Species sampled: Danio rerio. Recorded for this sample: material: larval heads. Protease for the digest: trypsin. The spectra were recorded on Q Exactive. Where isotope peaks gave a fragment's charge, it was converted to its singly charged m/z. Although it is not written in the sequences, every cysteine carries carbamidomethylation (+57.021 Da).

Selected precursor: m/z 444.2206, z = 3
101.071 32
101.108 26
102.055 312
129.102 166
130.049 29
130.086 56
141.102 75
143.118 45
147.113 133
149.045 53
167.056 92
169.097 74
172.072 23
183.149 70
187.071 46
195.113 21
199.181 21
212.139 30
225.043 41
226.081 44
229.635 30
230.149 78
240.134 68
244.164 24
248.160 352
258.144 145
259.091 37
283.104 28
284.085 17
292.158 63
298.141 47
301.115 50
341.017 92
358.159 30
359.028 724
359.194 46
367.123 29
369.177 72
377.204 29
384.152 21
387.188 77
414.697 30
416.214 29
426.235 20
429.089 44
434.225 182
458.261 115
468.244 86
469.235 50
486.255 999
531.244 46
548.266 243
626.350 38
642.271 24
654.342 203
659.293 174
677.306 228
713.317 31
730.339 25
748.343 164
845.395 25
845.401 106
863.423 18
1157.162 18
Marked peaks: y1 (147.113), y2 (248.160), y3 (377.204), y4 (434.225), y5 (548.266), y6 (677.306), y7 (748.343), y8 (845.401), b2 (258.144), b3 (387.188), b4 (486.255), b5++ (292.158), b6 (654.342), y1-H2O (129.102), y1-NH3 (130.086), y4-H2O (416.214), y5-NH3 (531.244), y6-H2O (659.293), y7-H2O (730.339), b2-H2O (240.134), b3-H2O (369.177), b4-H2O (468.244), b4-NH3 (469.235), a1 (101.108), a2 (230.149), a3 (359.194), a4 (458.261), a6 (626.350), int(PA-CO) (141.102), int(PA) (169.097), int(NG) (172.072), int(GE) (187.071), int(EE) (259.091), int(ENG-H2O) (283.104), int(PAE) (298.141), int(ENG) (301.115), int(EEV) (358.159), imm(E) (102.055)
Best match: KEEVPAENGETK 99%
Calculated monoisotopic mass: 1329.6412 Da | Precursor mass error: -0.9 ppm | Matched intensity: 74% | Bond coverage: 10 of 11 | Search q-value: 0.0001 | Protein: Non-histone chromosomal protein HMG-like (hmgn1b, A0A0R4IBX9) | Location: 58-69 | Neutral mass: 1329.640 Da